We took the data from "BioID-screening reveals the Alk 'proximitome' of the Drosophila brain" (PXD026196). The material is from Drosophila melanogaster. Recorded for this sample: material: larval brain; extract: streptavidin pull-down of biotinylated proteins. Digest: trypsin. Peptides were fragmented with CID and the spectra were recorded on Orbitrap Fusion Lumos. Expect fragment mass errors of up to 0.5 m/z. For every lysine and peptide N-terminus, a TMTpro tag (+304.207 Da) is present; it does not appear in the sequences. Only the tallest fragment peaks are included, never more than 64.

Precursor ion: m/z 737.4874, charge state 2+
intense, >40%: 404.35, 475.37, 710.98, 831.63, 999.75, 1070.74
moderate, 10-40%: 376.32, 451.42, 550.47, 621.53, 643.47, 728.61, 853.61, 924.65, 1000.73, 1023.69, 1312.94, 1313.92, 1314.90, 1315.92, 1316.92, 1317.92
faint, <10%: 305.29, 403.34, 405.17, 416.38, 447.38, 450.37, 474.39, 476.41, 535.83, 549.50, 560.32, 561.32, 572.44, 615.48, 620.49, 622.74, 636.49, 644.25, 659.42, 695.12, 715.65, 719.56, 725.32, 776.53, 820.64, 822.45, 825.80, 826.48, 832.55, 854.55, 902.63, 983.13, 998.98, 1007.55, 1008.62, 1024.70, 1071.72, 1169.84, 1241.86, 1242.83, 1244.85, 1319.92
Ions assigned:
| m/z | ion |
|---|---|
| 451.42 | y1 |
| 550.47 | y2 |
| 621.53 | y3 |
| 831.63 | y5 |
| 416.38 | y5²⁺ |
| 902.63 | y6 |
| 999.75 | y7 |
| 1070.74 | y8 |
| 404.35 | b1 |
| 475.37 | b2 |
| 572.44 | b3 |
| 643.47 | b4 |
| 853.61 | b6 |
| 924.65 | b7 |
| 1023.69 | b8 |
| 376.32 | a1 |
| 447.38 | a2 |
| 615.48 | a4 |
| 728.61 | precursor-H2O²⁺ |
| 405.17 | b1 isotope |
| 476.41 | b2 isotope |
| 832.55 | y5 isotope |
| 854.55 | b6 isotope |
| 1000.73 | y7 isotope |
| 1024.70 | b8 isotope |
| 1071.72 | y8 isotope |
Ranked matches:
* VAPAPLAVK | 99%
Modified residues: only the fixed ones | Precursor mass error: +1.8 ppm | Cleavages seen: 7 of 8 | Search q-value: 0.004 | Source protein: Large ribosomal subunit protein eL8 (RpL7A, P46223) | Location: 17-25 | Taxon: Drosophila melanogaster | Order not shown by the fragments: P5-L6